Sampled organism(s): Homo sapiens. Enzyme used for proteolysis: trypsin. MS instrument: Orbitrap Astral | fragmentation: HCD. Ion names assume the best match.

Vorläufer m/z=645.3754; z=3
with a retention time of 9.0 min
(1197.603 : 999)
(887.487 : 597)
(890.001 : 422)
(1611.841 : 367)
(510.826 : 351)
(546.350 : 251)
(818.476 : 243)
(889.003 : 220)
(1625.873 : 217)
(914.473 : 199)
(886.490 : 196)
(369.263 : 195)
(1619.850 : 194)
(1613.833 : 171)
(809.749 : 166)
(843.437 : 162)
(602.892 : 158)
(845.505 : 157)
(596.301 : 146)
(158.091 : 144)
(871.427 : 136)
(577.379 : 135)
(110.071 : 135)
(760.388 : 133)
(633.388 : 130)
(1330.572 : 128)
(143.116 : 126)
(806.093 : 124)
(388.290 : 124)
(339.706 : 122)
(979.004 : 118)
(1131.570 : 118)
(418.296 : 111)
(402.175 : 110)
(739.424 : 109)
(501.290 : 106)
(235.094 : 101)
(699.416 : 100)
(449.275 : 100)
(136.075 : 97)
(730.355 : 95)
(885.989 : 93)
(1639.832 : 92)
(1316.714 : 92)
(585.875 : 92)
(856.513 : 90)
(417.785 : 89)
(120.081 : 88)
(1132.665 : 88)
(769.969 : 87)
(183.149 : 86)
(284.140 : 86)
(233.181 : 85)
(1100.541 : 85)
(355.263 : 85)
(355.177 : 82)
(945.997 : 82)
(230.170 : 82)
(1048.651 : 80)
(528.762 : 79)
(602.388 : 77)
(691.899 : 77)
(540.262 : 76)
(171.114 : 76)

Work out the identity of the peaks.
730.36 is y6, 843.44 is y7, 914.47 is y8, 1100.54 is y9, 1197.60 is y10, 369.26 is b1++, 417.79 is b2++, 510.83 is b3++, 546.35 is b4++, 602.89 is b5++, 158.09 is y1-NH3, 355.18 is int PWA, 120.08 is imm(F), 136.08 is imm(Y)

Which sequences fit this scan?
  [TMTpro]-K[TMTpro]PWALTFSYGR (confidence 98%)